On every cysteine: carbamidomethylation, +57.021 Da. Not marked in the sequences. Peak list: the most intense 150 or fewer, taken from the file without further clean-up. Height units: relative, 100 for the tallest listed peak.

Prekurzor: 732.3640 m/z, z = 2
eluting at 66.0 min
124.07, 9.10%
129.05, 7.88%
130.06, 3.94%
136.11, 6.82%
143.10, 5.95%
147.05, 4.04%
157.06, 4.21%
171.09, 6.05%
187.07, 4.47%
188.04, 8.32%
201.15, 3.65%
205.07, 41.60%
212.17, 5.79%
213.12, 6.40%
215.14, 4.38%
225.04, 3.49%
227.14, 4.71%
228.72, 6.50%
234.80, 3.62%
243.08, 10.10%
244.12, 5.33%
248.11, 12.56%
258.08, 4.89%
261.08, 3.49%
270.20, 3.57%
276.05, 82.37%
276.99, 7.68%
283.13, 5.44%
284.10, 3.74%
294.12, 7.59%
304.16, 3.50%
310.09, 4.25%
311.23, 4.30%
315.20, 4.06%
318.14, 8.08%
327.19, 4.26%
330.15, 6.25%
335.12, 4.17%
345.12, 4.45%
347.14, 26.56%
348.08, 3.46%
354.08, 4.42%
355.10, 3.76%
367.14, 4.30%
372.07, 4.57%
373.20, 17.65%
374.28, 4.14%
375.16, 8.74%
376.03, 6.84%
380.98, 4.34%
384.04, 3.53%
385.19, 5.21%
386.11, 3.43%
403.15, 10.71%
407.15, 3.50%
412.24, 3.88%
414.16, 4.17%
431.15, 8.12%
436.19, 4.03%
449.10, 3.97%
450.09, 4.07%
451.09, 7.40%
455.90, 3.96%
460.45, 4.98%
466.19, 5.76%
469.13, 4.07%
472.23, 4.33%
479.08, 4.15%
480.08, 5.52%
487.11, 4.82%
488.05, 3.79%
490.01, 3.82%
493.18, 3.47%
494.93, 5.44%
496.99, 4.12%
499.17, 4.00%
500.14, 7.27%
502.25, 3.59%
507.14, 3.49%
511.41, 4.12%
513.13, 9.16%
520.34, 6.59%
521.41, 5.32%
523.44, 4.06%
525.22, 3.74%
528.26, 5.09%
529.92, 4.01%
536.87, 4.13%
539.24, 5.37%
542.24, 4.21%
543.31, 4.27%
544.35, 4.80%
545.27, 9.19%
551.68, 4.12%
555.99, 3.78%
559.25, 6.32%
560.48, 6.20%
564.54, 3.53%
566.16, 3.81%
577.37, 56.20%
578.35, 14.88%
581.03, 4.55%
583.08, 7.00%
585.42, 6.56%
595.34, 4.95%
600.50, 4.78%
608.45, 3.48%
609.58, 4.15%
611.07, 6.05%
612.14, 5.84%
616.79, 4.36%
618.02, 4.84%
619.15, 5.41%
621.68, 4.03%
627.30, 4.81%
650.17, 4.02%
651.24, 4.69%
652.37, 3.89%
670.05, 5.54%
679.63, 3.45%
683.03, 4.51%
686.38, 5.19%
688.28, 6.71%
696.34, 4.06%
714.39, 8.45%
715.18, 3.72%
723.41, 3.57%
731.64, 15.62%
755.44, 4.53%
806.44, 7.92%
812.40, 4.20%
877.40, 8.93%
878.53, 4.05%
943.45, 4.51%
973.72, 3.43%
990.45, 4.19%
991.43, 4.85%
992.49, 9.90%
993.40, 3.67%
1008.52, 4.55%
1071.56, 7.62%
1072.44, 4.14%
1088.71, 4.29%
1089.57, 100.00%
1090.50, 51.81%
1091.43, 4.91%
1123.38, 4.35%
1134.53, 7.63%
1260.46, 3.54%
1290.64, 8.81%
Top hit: GM(ox)AVPDATQPYGLK
Certainty: confident
Other possibilities: none in contention
Molecular formula: C64H102N16O21S | Matched intensity: 44% | Bonds covered: 8 of 13 | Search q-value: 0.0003 | Protein: Lipoxygenase (loxD, A0A3Q7FWG1) | Protein positions: 658-671 | Observed mass: 1462.713 Da | Order not fixed by the main ion series: G1-M2, T8-Q9, P10-L13
Peaks accounted for: 129.05 y1-H2O, 136.11 immonium Y, 147.05 y1, 187.07 b2-H2O, 188.04 b2-NH3, 205.07 b2, 243.08 y2-NH3, 248.11 a3, 258.08 b3-H2O, 276.05 b3, 347.14 a4, 375.16 b4, 472.23 b5, 545.27 y10^2+, 577.37 y5, 578.35 y5 iso1, 806.44 y7, 877.40 y8, 878.53 y8 iso1, 992.49 y9, 993.40 y9 iso1, 1071.56 y10-H2O, 1089.57 y10, 1090.50 y10 iso1

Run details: Organism(s): Solanum lycopersicum. Conditions of this sample: strain: Micro-Tom; material: fruit plastoglobules. Enzyme used for proteolysis: trypsin. The instrument in this experiment was Orbitrap Exploris 480. Fragment m/z values are accurate only to about 0.5.